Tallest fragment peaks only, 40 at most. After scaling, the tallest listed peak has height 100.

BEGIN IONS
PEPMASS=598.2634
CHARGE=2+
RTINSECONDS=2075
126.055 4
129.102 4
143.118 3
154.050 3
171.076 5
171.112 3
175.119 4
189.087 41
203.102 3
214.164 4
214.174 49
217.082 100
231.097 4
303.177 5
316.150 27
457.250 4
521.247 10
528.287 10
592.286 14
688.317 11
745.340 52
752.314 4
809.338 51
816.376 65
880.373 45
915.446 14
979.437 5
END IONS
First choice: SEVAGC(cam)AM(ox)AGAR (prob. 0.99)
Mass error: +0.1 ppm | Intensity explained: 86% | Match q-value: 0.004 | Neutral mass: 1194.512 Da | Cleavage: one end was not made by the enzyme | Order not shown by the fragments: S1-E2, M8-A9, G10-A11
Explained peaks: 143.118 VA-CO internal; 171.112 VA internal; 175.119 y1; 189.087 a2; 217.082 b2; 303.177 y3; 316.150 b3; 457.250 y5-CH4SO; 521.247 y5; 528.287 y6-CH4SO; 592.286 y6; 688.317 y7-CH4SO; 745.340 y8-CH4SO; 752.314 y7; 809.338 y8; 816.376 y9-CH4SO; 880.373 y9; 915.446 y10-CH4SO; 979.437 y10

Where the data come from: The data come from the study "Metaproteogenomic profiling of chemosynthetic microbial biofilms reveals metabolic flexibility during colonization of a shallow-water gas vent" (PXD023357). Proteins extracted in Laemmli buffer with DTT, sonication, 95 °C, then urea; SDS-PAGE in-gel tryptic digest; label-free nanoLC-MS/MS on C18 with Q Exactive HF, data-dependent top-20 HCD; X!Tandem search against metagenomes. Digestion protease: trypsin.